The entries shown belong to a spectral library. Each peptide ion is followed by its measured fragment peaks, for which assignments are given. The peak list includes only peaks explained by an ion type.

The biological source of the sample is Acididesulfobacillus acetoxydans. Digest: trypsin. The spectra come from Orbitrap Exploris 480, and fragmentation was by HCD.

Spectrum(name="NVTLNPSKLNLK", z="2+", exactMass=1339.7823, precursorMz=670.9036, mzs=np.array([129.103, 130.087, 147.114, 186.124, 214.121, 260.198, 297.158, 315.168, 410.244, 457.278, 487.328, 564.346, 799.506, 913.549, 1026.635, 1127.696]), intensities=np.array([10000, 1445, 3670, 9833, 4039, 1759, 3534, 2111, 2125, 1428, 1199, 3493, 9522, 6480, 2768, 6757]), ion=["y1-H2O", "y1-NH3", "y1", "a2", "b2", "y2", "b3-H2O", "b3", "b4-H2O", "y8^2", "y4", "y10^2", "y7", "y8", "y9", "y10"])
Reliability: confident, 99%

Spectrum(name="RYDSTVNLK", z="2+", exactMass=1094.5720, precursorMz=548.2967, mzs=np.array([101.108, 129.103, 130.087, 147.114, 200.140, 214.120, 228.136, 242.187, 260.198, 352.672, 357.215, 361.678, 374.242, 418.701, 435.201, 473.308, 475.244, 522.233, 539.294, 539.783, 595.290, 605.269, 623.281, 661.396, 694.355, 704.342, 705.322, 722.351, 776.413, 808.403, 818.377, 819.369, 836.394, 921.483, 932.451, 939.480, 949.478]), intensities=np.array([161, 2900, 2136, 4404, 572, 474, 235, 378, 2302, 642, 904, 337, 1555, 210, 1375, 129, 296, 455, 667, 2704, 194, 858, 3219, 622, 2057, 206, 319, 5404, 265, 775, 172, 700, 10000, 3377, 330, 308, 2826]), ion=["immonium K", "y1-H2O", "y1-NH3", "y1", "NL-CO internal", "VN internal", "NL internal", "y2-H2O", "y2", "b6-H2O^2", "y3-NH3", "b6^2", "y3", "b7^2", "b3", "y4", "b8^2", "b4", "precursor-H2O^2", "precursor-NH3^2", "a5", "b5-H2O", "b5", "y6", "a6", "b6-H2O", "b6-NH3", "b6", "y7", "a7", "b7-H2O", "b7-NH3", "b7", "a8", "b8-NH3", "y8", "b8"])
Reliability: confident, 99%

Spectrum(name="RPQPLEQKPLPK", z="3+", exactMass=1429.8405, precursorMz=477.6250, mzs=np.array([101.072, 102.055, 129.103, 130.087, 147.113, 183.151, 191.615, 211.146, 226.156, 240.140, 244.167, 254.162, 339.243, 340.191, 347.224, 357.251, 364.209, 365.199, 382.222, 454.305, 471.950, 525.327, 537.813, 580.351, 582.402, 585.840, 592.361, 594.353, 596.346, 628.881, 710.459, 721.403, 839.503, 849.461, 952.588, 977.559]), intensities=np.array([1913, 1806, 7070, 775, 2064, 1756, 1122, 938, 1266, 4153, 7455, 3426, 804, 324, 1025, 504, 941, 486, 10000, 5434, 1409, 614, 1970, 1306, 1355, 1033, 3930, 3286, 575, 482, 1357, 5073, 2997, 2948, 661, 1016]), ion=["immonium Q", "immonium E", "y1-H2O", "y1-NH3", "y1", "PL-CO internal", "b3^2", "PL internal", "y2-H2O", "b4^2", "y2", "b2", "y3-H2O", "PLE internal", "y6-NH3^2", "y3", "b3-H2O", "b3-NH3", "b3", "y4", "precursor-NH3^3", "y9^2", "b9^2", "y10-H2O^2", "y5", "b10-NH3^2", "b5", "b10^2", "PLEQK internal", "y11-H2O^2", "y6", "b6", "y7", "b7", "y8", "b8"])
Reliability: confident, 99%